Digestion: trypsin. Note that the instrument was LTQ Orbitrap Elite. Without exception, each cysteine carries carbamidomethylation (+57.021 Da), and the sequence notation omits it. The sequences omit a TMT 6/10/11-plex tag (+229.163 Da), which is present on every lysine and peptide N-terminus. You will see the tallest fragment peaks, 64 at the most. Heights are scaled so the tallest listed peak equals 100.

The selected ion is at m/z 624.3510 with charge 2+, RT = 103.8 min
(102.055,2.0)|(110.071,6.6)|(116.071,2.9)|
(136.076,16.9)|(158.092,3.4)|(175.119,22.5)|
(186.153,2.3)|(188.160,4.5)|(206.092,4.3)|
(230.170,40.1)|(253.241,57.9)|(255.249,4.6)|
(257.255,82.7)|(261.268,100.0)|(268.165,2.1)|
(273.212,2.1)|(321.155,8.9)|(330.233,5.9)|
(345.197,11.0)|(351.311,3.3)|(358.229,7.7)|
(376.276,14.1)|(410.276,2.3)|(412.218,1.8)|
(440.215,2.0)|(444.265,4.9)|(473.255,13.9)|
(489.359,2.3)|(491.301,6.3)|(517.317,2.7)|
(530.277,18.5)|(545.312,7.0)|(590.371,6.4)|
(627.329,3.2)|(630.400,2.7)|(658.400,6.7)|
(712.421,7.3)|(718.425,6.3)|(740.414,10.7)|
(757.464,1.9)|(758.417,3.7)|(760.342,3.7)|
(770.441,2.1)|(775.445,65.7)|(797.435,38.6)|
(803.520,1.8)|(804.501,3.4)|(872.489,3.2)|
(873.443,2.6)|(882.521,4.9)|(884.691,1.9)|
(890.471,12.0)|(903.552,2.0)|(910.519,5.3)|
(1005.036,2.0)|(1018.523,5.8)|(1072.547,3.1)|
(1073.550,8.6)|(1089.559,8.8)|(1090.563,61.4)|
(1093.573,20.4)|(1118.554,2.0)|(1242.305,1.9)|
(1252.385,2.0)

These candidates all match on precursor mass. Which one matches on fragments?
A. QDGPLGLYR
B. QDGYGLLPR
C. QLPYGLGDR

The answer is QDGPLGLYR, option A. Tally of matched b and y ions: 11 for A, 7 for B and 3 for C.

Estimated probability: 99%
Fragment ions: 175.119 = y_1 | 718.425 = y_6 | 775.445 = y_7 | 890.471 = y_8 | 358.229 = b_1 | 473.255 = b_2 | 530.277 = b_3 | 627.329 = b_4 | 740.414 = b_5 | 797.435 = b_6 | 910.519 = b_7 | 158.092 = y_1-NH3 | 321.155 = y_2-NH3 | 758.417 = y_7-NH3 | 873.443 = y_8-NH3 | 330.233 = a_1 | 712.421 = a_5 | 882.521 = a_7 | 268.165 = internal GPL | 136.076 = immonium Y | 230.170 = whole tag